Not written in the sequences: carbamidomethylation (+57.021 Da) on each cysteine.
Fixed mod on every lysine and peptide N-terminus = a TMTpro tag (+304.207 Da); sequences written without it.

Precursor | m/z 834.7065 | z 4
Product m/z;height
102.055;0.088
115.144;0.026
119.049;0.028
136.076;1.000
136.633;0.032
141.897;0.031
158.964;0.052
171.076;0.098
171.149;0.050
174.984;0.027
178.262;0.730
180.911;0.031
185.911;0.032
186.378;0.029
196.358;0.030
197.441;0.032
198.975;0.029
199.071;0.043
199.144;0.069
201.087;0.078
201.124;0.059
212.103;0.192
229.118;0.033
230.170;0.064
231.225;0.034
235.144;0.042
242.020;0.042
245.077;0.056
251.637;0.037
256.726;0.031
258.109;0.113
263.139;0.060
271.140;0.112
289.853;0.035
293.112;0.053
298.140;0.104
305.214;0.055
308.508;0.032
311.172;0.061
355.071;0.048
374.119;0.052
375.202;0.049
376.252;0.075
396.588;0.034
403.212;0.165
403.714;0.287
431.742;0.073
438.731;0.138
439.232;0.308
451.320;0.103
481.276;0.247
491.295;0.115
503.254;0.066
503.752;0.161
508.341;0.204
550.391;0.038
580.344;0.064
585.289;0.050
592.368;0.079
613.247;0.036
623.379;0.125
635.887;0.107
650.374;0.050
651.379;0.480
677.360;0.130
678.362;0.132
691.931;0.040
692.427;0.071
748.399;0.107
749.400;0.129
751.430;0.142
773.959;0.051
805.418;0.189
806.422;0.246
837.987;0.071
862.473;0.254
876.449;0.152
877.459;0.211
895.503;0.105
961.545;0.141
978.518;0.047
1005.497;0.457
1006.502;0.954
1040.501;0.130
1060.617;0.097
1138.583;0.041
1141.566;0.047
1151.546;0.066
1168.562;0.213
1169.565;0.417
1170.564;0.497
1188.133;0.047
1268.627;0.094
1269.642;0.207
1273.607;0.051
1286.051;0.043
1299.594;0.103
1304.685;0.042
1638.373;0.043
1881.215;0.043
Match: AFGAPNVVEDEIDQYLSKQDGK 99%
Chemical formula: C130[13C]21H238N30[15N]6O47
Matched intensity: 27%
Fragment annotation:
| m/z | ion |
|---|---|
| 451.32 | y1 |
| 508.34 | y2 |
| 751.43 | y4 |
| 592.37 | y5++ |
| 635.89 | y6++ |
| 692.43 | y7++ |
| 773.96 | y8++ |
| 837.99 | y9++ |
| 895.50 | y10++ |
| 1188.13 | y15++ |
| 376.25 | b1 |
| 580.34 | b3 |
| 651.38 | b4 |
| 862.47 | b6 |
| 961.55 | b7 |
| 1060.62 | b8 |
| 1304.69 | b10 |
| 311.17 | internal PNV |
| 374.12 | internal EDE |
| 102.06 | E immonium |
| 136.08 | Y immonium |
| 305.21 | cleaved tag |

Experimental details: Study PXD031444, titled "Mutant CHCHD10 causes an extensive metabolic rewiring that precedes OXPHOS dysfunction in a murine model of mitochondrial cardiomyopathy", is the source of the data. Organism: Mus musculus. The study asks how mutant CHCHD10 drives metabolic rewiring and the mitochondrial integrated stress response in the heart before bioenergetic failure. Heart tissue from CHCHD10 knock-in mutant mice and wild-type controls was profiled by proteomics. Sample conditions: material: heart. The sample was digested using trypsin. The instrument in this experiment was Orbitrap Fusion Lumos; ions were fragmented by HCD.